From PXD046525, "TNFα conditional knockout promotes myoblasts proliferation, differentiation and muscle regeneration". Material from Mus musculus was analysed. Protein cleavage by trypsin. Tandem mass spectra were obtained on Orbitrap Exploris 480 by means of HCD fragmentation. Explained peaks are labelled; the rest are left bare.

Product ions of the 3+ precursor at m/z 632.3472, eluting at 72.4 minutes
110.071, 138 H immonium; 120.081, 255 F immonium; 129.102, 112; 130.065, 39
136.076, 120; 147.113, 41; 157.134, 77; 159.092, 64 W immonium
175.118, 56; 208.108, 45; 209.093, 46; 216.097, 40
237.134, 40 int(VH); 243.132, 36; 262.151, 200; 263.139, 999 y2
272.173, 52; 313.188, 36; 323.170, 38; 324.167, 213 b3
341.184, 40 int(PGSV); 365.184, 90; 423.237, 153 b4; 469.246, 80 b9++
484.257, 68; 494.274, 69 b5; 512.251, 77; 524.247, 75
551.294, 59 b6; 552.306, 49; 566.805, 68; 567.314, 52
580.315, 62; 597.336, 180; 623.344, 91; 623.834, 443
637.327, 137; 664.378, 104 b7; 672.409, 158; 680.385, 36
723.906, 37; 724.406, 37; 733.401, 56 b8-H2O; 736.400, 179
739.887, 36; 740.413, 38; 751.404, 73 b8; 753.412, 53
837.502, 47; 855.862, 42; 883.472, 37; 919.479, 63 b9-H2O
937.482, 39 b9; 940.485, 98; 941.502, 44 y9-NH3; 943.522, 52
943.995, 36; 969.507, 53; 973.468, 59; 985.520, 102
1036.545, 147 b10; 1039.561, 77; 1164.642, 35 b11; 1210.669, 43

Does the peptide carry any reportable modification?
No.

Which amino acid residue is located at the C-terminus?
Phenylalanine (F).

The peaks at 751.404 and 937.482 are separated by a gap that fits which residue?
Gap 186.078: tryptophan (W), residue mass 186.079.

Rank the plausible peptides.
- SVHVAGLSWVKPGSVQPF (high, 99%)

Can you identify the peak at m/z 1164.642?
Ion: b11. m/z: 1164.642. Corresponds to the first 11 residues (SVHVAGLSWVK), charge 1+.

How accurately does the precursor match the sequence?
With a calculated m/z of 632.3440, the error comes to +5.1 ppm.